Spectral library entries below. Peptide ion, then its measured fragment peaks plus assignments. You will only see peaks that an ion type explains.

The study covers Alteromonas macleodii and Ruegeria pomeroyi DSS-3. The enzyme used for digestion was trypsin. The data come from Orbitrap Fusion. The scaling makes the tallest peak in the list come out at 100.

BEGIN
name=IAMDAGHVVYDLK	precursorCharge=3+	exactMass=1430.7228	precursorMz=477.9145
#m/z,Relative intensity,assignment
157.13,57,a2
185.13,36,b2
242.19,13,y2-H2O
260.20,100,y2
266.12,12,internal AGH
294.16,11,internal GHV
318.11,20,internal AMD
365.19,10,internal AGHV
375.22,11,y3
378.16,11,internal VYD
381.15,17,internal DAGH
437.24,10,y7++
501.27,12,y9++
538.29,16,y4
558.79,12,y10++
624.31,12,y11++
637.36,23,y5
659.83,12,y12++
736.42,22,y6
930.50,10,y8
1116.57,11,y10
END
Certainty: 0.99

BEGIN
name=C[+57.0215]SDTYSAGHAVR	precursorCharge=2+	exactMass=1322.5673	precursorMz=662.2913
#m/z,Relative intensity,assignment
175.12,23,y1
220.07,23,a2
248.07,16,b2
345.09,13,b3-H2O
345.22,17,y3
363.10,24,b3
446.13,19,b4-H2O
482.28,14,y4
539.31,48,y5
610.34,23,y6
697.38,100,y7
860.43,58,y8
961.47,20,y9
1076.51,75,y10
END
Certainty: 0.99